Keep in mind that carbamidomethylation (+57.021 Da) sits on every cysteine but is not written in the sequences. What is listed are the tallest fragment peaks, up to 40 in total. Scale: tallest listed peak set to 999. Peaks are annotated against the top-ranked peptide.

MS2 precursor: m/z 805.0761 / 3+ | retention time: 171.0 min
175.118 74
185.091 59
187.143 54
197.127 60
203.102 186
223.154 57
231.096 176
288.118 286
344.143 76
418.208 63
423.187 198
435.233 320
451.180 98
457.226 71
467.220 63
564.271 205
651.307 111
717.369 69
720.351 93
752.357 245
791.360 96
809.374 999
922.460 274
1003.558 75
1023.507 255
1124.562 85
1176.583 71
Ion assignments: 175.118 [y1], 203.102 [a2], 231.096 [b2], 288.118 [b3], 344.143 [int. IDD], 418.208 [y3-NH3], 423.187 [a4], 435.233 [y3], 451.180 [b4], 457.226 [int. LIDD], 564.271 [b5], 651.307 [y5], 720.351 [b7], 752.357 [y6], 791.360 [y7-H2O], 809.374 [y7], 922.460 [y8], 1023.507 [y9], 1124.562 [y10], 1176.583 [b11]
What it could be:
- TEGYIGVLIDDLTTLGTSEPYR: confident
Mods: none
Formula: C107H169N25O38
Monoisotopic mass: 2412.2060 Da
Precursor mass error: +0.2 ppm
Intensity explained: 90%
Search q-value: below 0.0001
Source protein: 5-taurinomethyluridine-[tRNA] synthase subunit MTO1, mitochondrial (Mto1, Q923Z3)
Order not shown by the fragments: T1-E2, G6-V7, L8-D11, S18-E19, P20-Y21

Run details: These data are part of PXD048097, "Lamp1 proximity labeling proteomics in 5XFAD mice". Sample origin: Mus musculus. Proteins were proteolysed with trypsin. The spectra come from Q Exactive, and fragmentation was by HCD.